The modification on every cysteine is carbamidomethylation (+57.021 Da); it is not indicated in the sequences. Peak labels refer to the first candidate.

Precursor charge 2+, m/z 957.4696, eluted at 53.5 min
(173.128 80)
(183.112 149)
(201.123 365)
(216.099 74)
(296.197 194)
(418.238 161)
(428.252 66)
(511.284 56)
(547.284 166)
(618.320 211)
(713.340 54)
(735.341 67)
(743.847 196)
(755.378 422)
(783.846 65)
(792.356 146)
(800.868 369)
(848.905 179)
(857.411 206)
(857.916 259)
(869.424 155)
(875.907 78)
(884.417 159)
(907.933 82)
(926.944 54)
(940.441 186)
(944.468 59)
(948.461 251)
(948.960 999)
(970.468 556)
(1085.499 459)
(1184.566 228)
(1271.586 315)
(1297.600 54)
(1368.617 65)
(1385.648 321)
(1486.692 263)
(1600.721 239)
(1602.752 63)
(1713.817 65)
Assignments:
m/z 418.238: y3 +RDK
m/z 547.284: y4 +E
m/z 618.320: y5 +A
m/z 755.378: y6 +H
m/z 869.424: y7 +N
m/z 970.468: y8 +T
m/z 1085.499: y9 +D
m/z 1184.566: y10 +V
m/z 1271.586: y11 +S
m/z 1385.648: y12 +N
m/z 1486.692: y13 +T
m/z 743.847: y13(2+)
m/z 1600.721: y14 +N
m/z 800.868: y14(2+)
m/z 1713.817: y15 +I
m/z 857.411: y15(2+)
m/z 907.933: y16(2+) +T
m/z 201.123: b2 +VT
m/z 428.252: b4 +IN
m/z 944.468: b9
m/z 884.417: b16(2+)
m/z 1368.617: y12-NH3
m/z 735.341: y13-NH3(2+)
m/z 792.356: y14-NH3(2+)
m/z 848.905: y15-NH3(2+)
m/z 183.112: b2-H2O
m/z 296.197: b3-H2O
m/z 511.284: b5-H2O
m/z 713.340: b7-NH3
m/z 875.907: b16-NH3(2+)
m/z 173.128: a2
m/z 948.461: precursor-H2O(2+)
m/z 948.960: precursor-NH3(2+)
m/z 216.099: int(NT)
m/z 857.916: y15(2+) M+1
Peptide candidates: {"VTINTNSVDTNHAERDK": "99%"}
Monoisotopic mass: 1912.9239 Da; Error: +0.4 ppm; Matched intensity: 95%; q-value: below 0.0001; From protein: UPF0312 protein PA0423 (PA0423, Q9I690); Protein positions: 74-90; Precursor neutral mass: 1912.925 Da; Residues whose order the peaks leave open: R15-D16

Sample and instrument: Sample species: Pseudomonas aeruginosa PAO1. Recorded for this sample: strain: PAO1; material: cell lysate; medium: iron-starvation medium. Digested with trypsin. MS instrument: Q Exactive.